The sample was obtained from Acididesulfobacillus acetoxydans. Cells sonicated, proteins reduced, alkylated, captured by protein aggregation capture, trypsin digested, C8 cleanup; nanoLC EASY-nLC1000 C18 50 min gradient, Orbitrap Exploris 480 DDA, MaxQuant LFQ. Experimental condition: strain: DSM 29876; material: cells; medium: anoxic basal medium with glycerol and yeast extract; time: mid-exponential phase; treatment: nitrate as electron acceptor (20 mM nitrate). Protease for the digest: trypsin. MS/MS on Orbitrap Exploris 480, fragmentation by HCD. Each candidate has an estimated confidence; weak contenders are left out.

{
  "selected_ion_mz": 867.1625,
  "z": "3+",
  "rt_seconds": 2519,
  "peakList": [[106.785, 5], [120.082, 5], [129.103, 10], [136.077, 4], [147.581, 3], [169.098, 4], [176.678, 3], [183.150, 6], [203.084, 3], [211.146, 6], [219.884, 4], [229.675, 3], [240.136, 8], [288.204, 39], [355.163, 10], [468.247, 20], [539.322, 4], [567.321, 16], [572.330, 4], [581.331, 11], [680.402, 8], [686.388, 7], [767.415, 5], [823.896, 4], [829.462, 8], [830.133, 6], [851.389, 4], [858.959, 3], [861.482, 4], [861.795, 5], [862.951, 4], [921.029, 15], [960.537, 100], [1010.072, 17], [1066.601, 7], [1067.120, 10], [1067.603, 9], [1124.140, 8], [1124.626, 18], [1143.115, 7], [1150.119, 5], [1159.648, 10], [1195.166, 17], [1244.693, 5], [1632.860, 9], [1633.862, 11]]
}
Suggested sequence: IPAADLVPGDIVLLEAGDRIPADLR (prob. 90%)
PTMs: none
Chemical formula: C116H195N31O36
Calculated monoisotopic mass: 2598.4381 Da
Precursor mass error: +10.6 ppm
Explained intensity: 63%
Fragment matches:
960.537,y18(2+)
288.204,y2
468.247,b5
1195.166,y23(2+)
1010.072,y19(2+)
567.321,internal PAADLV
581.331,b6
1159.648,y22(2+)
355.163,internal PAAD
680.402,b7
240.136,internal PAA
1124.140,y21(2+)
829.462,y24(3+)
1066.601,y20(2+)
211.146,b2
183.150,a2
861.482,precursor-17(3+)
169.098,internal PA